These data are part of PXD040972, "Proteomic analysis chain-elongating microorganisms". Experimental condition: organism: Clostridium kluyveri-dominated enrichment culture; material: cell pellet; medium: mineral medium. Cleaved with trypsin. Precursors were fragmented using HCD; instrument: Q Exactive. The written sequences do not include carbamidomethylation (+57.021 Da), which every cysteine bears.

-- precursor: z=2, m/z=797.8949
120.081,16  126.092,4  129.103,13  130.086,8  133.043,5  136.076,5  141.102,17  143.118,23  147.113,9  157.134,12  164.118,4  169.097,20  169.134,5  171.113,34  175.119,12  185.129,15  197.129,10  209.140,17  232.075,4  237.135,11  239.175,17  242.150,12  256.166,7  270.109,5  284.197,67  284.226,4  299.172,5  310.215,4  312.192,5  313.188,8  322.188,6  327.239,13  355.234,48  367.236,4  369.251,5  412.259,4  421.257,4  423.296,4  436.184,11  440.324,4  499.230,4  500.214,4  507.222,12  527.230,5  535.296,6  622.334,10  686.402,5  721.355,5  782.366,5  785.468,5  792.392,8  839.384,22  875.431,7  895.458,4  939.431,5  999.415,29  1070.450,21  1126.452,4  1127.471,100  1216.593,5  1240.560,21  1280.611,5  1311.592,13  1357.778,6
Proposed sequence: AVIAIGACGCSGGVFR, very strong, 99%
Bond coverage: 13 of 15; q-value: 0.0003; Precursor neutral mass: 1593.775 Da
Peaks accounted for: 1127.471 y11 | 284.197 b3 | 355.234 b4 | 171.113 b2 | 999.415 y9 | 143.118 a2 | 839.384 y8 | 1240.560 y12 | 1070.450 y10 | 120.081 Imm-F | 185.129 internal-IA | 327.239 a4 | 1311.592 y13 | 157.134 internal-IA-CO | 242.150 internal-AIG | 175.119 y1 | 622.334 y6 | 313.188 internal-AIGA | 322.188 y2 | 535.296 y5 | 133.043 Imm-C(cam) | 782.366 y7 | 232.075 internal-AC | 500.214 y9++ | 421.257 y3